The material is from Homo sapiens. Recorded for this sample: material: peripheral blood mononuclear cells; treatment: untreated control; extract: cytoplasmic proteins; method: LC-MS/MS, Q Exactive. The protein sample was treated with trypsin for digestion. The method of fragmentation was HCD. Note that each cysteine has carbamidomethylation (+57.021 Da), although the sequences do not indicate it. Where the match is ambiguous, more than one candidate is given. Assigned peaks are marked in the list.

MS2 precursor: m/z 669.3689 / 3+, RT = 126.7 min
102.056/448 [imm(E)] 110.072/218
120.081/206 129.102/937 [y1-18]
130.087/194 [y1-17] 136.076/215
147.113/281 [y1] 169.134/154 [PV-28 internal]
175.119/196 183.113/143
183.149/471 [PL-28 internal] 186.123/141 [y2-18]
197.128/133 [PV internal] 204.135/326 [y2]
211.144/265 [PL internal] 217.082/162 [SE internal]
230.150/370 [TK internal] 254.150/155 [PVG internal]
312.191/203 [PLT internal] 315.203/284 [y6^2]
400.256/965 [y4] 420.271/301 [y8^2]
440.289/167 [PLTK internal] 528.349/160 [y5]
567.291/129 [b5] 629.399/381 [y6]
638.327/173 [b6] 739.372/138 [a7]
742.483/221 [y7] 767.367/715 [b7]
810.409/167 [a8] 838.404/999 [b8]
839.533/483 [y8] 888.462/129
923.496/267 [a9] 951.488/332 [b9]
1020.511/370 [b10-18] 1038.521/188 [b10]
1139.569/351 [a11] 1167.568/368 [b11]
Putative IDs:
* [-17.0265]-QALDRAEALSEPLTKPVGK (99%)
Mods: cyclisation to pyroglutamate on the N-terminus | Chemical formula: C88H148N24O29 | Theoretical neutral mass: 2005.0844 Da | Mass error: +0.2 ppm | From protein: Calpain-7 (CAPN7, Q9Y6W3) | Protein positions: 142-160 | Organism: Homo sapiens | Observed mass: 2005.085 Da | Order not shown by the fragments: Q1-R5, P16-V17